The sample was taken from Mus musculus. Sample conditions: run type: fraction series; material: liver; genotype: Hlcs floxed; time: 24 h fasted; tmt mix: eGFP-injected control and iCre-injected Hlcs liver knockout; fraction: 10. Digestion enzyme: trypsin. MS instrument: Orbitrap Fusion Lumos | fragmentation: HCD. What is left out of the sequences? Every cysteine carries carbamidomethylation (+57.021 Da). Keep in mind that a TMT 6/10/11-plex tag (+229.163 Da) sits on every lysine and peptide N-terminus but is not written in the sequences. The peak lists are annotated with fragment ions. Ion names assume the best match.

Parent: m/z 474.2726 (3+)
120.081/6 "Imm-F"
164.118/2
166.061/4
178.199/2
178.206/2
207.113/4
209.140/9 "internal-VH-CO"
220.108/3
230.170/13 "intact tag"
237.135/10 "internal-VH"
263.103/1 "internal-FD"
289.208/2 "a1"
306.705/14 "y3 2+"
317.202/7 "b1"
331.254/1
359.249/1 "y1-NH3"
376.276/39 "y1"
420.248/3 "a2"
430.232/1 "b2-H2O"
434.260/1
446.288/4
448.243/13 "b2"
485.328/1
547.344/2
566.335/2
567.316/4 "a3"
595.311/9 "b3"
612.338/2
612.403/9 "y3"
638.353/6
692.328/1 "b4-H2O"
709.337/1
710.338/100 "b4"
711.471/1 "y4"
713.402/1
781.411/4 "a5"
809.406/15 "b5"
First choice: SMFDVHVK
Certainty: confident, 99%
Chemical formula: C59[13C]8H107N13[15N]2O16S | Monoisotopic mass: 1419.7950 Da | Explained intensity: 87% | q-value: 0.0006 | Measured neutral mass: 1419.796 Da | Peptide ends: one end was not made by the enzyme | Residues whose order the peaks leave open: H6-V7